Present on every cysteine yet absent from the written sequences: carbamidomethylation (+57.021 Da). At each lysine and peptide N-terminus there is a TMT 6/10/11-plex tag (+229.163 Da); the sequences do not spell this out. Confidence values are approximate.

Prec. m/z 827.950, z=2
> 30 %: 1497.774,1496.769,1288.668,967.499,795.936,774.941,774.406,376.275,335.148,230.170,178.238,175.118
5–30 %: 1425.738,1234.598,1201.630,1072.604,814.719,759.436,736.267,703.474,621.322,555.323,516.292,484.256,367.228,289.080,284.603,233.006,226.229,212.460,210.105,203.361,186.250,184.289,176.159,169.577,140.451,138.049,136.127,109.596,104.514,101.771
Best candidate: HSEALEALETGIR
Chance of being right: 99%
Other candidates: none
Bond coverage: 6 of 12 | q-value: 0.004 | Organism: Felis catus | Stretches of unproven order: A4-E6, L8-I12
Ion assignments: 175.118 (y1) | 230.170 (tag ion) | 367.228 (b1) | 484.256 (b7^2) | 759.436 (y7) | 967.499 (b7) | 1072.604 (y10) | 1201.630 (y11) | 1288.668 (y12)

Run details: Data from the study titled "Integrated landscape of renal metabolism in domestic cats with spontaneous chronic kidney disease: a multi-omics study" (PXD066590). Derived from Felis catus. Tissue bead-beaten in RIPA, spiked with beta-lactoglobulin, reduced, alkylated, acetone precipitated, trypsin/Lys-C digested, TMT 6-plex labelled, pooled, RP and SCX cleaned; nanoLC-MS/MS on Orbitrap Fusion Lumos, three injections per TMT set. Recorded for this sample: material: kidney cortex. The peptides result from digestion with trypsin. The mass spectrometer was Orbitrap Fusion Lumos.